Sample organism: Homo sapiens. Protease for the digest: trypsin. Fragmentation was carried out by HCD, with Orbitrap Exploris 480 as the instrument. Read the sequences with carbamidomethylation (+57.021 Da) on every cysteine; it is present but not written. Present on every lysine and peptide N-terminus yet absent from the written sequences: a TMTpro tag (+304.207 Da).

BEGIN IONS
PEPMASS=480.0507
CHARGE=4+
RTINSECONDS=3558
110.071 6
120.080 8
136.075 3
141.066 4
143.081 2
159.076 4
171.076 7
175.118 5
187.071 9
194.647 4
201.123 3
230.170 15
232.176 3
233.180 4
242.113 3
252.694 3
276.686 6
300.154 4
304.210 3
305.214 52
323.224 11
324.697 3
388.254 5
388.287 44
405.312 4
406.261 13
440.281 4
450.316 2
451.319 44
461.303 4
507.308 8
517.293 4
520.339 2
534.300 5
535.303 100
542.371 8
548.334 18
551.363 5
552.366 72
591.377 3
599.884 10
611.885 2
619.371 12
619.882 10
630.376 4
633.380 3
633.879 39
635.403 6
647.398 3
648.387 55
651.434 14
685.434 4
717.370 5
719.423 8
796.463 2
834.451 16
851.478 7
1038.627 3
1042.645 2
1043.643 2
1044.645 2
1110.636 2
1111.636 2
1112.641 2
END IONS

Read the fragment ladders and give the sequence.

With a charge of 4+, the precursor at m/z 480.0507 amounts to 1916.174 Da as a neutral molecule.

From a start of water plus a proton (19.018), the y ions read from the C-terminal end:
y1 451.319: +432.301 = K(+304.21)
y2 552.366: +101.047 = T
y3 651.434: +99.068 = V
Remainder from the last y ion to MH+: 1265.75 = a gap, not read here

With a proton (1.007) as the starting point, the b ladder from the N-terminus reads:
b1 406.261: +405.254 = T with the terminal +304.21
b2 535.303: +129.042 = E
b3 648.387: +113.084 = L/I
b4 719.423: +71.036 = A
b5 834.451: +115.028 = D

Given the precursor mass, the b ion at 834.451 and the y ion at 651.434 break bonds that are 432.30 apart: K(+304.21)

Peptide: TELADKVTK | calculated mass: 1916.176 Da. Telling L from I takes more than these masses.

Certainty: 99%
Peaks accounted for: 451.319 y_1, 552.366 y_2, 276.686 y_2^2, 651.434 y_3, 542.371 y_4^2, 599.884 y_5^2, 635.403 y_6^2, 406.261 b_1, 535.303 b_2, 648.387 b_3, 719.423 b_4, 834.451 b_5, 633.879 b_6^2, 591.377 y_5-17^2, 517.293 b_2-18, 630.376 b_3-18, 507.308 a_2, 159.076 internal-AD-28, 187.071 internal-AD, 201.123 internal-VT, 300.154 internal-LAD, 520.339 internal-DK-28, 548.334 internal-DK, 619.371 internal-ADK, 305.214 tag ion